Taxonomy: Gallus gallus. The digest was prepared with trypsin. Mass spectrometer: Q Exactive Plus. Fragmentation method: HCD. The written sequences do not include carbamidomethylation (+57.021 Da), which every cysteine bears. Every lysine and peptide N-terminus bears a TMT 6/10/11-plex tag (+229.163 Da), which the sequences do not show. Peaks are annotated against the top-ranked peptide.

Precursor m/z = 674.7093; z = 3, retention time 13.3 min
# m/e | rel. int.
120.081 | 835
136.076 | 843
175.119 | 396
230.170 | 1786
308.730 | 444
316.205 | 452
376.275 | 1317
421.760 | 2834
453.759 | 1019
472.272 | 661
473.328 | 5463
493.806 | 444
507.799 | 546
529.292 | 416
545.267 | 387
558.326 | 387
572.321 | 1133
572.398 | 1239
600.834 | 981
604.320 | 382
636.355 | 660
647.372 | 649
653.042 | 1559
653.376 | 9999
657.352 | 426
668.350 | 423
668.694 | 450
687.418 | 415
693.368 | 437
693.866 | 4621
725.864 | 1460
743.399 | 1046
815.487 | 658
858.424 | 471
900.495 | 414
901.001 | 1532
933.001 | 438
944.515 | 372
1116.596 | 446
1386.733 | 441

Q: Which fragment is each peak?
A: 230.17 is cleaved tag, 376.28 is y(1), 453.76 is b(4) 2+, 473.33 is y(2), 572.40 is y(3), 604.32 is b(7) 2+, 653.38 is prec-CH4SO 3+, 668.35 is b(9) 2+, 668.69 is prec-H2O 3+, 687.42 is y(4), 725.86 is b(10) 2+, 815.49 is y(6), 944.52 is y(7), 1116.60 is y(9)

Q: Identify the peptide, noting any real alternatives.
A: M(ox)KGDTAEGADVPK
How sure: almost certain, 99%
Runners-up: -

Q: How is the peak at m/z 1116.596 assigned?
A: The peak at m/z 1116.596 belongs to y(9), i.e. the last 9 residues (TAEGADVPK), charge 1+.

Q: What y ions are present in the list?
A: y1, y2, y3, y4, y6, y7 and y9.